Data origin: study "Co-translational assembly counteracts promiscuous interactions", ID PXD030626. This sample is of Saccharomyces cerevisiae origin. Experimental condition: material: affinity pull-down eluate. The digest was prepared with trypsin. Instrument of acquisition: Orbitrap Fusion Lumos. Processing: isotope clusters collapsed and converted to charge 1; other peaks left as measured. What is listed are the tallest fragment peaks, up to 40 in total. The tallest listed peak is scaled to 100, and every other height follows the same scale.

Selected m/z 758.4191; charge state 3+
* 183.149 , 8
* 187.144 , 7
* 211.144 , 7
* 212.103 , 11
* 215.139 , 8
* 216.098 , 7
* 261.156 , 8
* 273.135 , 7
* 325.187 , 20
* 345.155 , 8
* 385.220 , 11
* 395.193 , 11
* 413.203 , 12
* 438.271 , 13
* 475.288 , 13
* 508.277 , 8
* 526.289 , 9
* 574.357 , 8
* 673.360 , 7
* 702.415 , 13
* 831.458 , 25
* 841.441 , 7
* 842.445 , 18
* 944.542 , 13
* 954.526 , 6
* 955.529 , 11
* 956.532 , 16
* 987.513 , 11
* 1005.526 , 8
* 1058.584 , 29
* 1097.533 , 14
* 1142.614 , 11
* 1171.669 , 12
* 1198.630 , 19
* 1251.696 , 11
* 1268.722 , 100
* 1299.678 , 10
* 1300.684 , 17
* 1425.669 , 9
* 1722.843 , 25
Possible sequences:
1. ETLSIFTNVPLNLEQVTLNK (probable)
Modified residues: none | Calculated mass: 2272.2315 Da | Precursor mass error: +1.8 ppm | Cleavages seen: 9 of 19 | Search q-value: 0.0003 | Protein match: Nucleoporin NUP192 (NUP192, P47054) | Organism: Saccharomyces cerevisiae | Residues whose order the peaks leave open: E1-V9, T17-L18, N19-K20
Interpreted peaks:
183.15,internal PL-CO
187.14,internal TL-CO
211.14,internal PL
215.14,internal TL
216.10,internal TN
261.16,y2
325.19,internal PLN
413.20,b4-H2O
438.27,internal PLNL
475.29,y4
526.29,b5-H2O
574.36,y5
673.36,b6-H2O
702.42,y6
831.46,y7
944.54,y8
956.53,y17-H2O(2+)
987.51,b9-H2O
1005.53,b9
1058.58,y9
1171.67,y10
1198.63,b11-NH3
1251.70,y11-NH3
1268.72,y11